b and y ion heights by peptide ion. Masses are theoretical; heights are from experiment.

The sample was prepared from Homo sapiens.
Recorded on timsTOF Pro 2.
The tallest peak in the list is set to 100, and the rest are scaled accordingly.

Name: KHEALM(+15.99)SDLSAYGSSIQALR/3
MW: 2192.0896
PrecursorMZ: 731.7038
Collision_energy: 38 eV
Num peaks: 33
288.203 39 y2
359.240 11 y3
363.684 76 b6++
395.204 40 b3
464.713 39 b8++
466.241 39 b4
487.299 68 y4
497.769 43 y9++
521.255 56 b9++
533.288 34 y10++
564.771 28 b10++
579.325 52 b5
600.290 35 b11++
600.383 37 y5
633.346 37 y12++
681.822 39 b12++
687.415 80 y6
710.332 32 b13++
726.360 64 b6
734.376 50 y14++
753.848 78 b14++
774.447 76 y7
813.392 34 b7
831.468 100 y8
928.419 26 b8
994.532 32 y9
1033.005 26 y19++
1041.503 25 b9
1065.569 32 y10
1128.535 19 b10
1152.601 32 y11
1199.573 36 b11
1265.685 41 y12

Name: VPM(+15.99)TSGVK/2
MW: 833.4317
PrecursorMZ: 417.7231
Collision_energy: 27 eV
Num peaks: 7
303.203 59 y3
390.235 53 y4
491.282 65 y5
589.265 100 b6
638.318 31 y6
688.333 54 b7
735.371 93 y7

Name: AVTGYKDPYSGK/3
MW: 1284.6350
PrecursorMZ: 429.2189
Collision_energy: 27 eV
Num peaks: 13
272.160 19 b3
291.166 32 y3
479.237 33 y8++
507.748 24 y9++
551.282 100 y5
558.272 82 y10++
607.806 37 y11++
666.309 25 y6
735.367 23 b7
794.404 21 y7
832.420 33 b8
957.468 19 y8
1014.489 8 y9

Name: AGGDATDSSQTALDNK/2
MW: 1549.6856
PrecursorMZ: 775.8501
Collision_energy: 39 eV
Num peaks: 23
261.156 77 y2
301.114 74 b4
372.151 59 b5
376.183 42 y3
473.199 54 b6
489.267 78 y4
560.304 87 y5
588.226 42 b7
661.352 99 y6
675.258 46 b8
762.290 58 b9
789.410 76 y7
876.442 82 y8
890.349 57 b10
963.474 54 y9
991.396 69 b11
1062.433 38 b12
1078.501 78 y10
1175.517 16 b13
1179.549 100 y11
1250.586 46 y12
1290.544 35 b14
1404.587 21 b15

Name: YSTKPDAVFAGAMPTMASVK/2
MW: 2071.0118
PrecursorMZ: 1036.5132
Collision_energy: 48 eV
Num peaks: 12
480.245 55 b4
577.298 51 b5
692.325 58 b6
733.391 58 y7
763.362 49 b7
862.430 46 b8
864.432 58 y8
992.490 100 y10
1009.499 19 b9
1208.595 34 b12
1210.596 45 y12
1495.728 32 y15